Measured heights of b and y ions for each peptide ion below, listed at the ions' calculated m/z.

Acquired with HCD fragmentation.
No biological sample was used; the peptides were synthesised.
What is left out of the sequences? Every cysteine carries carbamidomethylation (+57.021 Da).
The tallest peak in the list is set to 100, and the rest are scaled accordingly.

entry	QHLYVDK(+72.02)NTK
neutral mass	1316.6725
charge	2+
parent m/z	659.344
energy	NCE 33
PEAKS
147.113 [38] "y1";
248.160 [22] "y2";
266.125 [49] "b2";
362.203 [30] "y3";
379.209 [28] "b3";
562.320 [54] "y4";
586.291 [5] "b9++";
595.314 [8] "y9++";
641.341 [10] "b5";
677.346 [65] "y5";
756.367 [6] "b6";
776.415 [58] "y6";
939.478 [100] "y7";
1052.562 [95] "y8"

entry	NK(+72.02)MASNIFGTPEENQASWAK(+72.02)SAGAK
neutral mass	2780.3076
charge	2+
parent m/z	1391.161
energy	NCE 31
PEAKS
147.113 [14] "y1";
218.150 [5] "y2";
275.171 [24] "y3";
315.166 [100] "b2";
346.208 [4] "y4";
433.241 [33] "y5";
446.207 [69] "b3";
517.244 [27] "b4";
604.276 [2] "b5";
633.357 [26] "y6";
704.394 [49] "y7";
710.347 [3] "y13++";
718.319 [38] "b6";
831.403 [45] "b7";
890.473 [2] "y8";
902.429 [8] "y17++";
977.505 [16] "y9";
1048.542 [19] "y10";
1605.721 [3] "b14";
1645.782 [6] "y15";
1746.829 [3] "y16";
1803.851 [10] "y17";
1804.817 [51] "b16";
1950.919 [9] "y18"

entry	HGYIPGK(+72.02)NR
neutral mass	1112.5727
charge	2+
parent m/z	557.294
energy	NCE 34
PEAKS
175.119 [7] "y1";
195.088 [45] "b2";
289.162 [1] "y2";
322.180 [2] "y5++";
358.151 [43] "b3";
471.235 [17] "b4";
546.299 [5] "y4";
643.352 [100] "y5";
756.436 [22] "y6";
825.425 [1] "b7";
919.500 [30] "y7";
939.468 [1] "b8";
976.521 [68] "y8"

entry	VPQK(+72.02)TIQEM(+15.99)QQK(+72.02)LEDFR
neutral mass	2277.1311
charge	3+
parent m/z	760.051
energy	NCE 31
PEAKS
175.119 [51] "y1";
197.128 [17] "b2";
219.111 [3] "y3++";
313.679 [1] "b5++";
322.187 [100] "y2";
325.187 [6] "b3";
434.250 [4] "b7++";
437.214 [44] "y3";
498.772 [10] "b8++";
525.303 [23] "b4";
566.257 [38] "y4";
568.291 [3] "y8++";
572.289 [10] "b9++";
626.351 [24] "b5";
636.319 [12] "b10++";
641.808 [1] "y9++";
679.341 [75] "y5";
700.348 [13] "b11++";
739.435 [30] "b6";
770.359 [3] "y11++";
800.406 [13] "b12++";
867.493 [25] "b7";
877.425 [1] "y13++";
879.457 [63] "y6";
978.983 [1] "b15++";
996.536 [31] "b8";
1007.516 [43] "y7";
1041.512 [4] "y15++";
1135.574 [15] "y8";
1143.571 [4] "b9";
1282.610 [1] "y9";
1399.689 [8] "b11";
1411.652 [3] "y10";
1539.711 [3] "y11"

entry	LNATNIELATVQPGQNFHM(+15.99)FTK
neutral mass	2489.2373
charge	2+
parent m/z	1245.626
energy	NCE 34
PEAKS
147.113 [5] "y1";
228.134 [75] "b2";
299.171 [37] "b3";
395.229 [12] "y3";
400.219 [29] "b4";
514.262 [48] "b5";
542.264 [16] "y4";
627.346 [33] "b6";
679.323 [30] "y5";
756.389 [25] "b7";
826.392 [17] "y6";
869.473 [15] "b8";
940.435 [17] "y7";
1125.515 [15] "y9";
1222.567 [100] "y10";
1350.626 [10] "y11";
1449.694 [13] "y12";
1550.742 [14] "y13";
1621.779 [14] "y14";
1734.863 [7] "y15"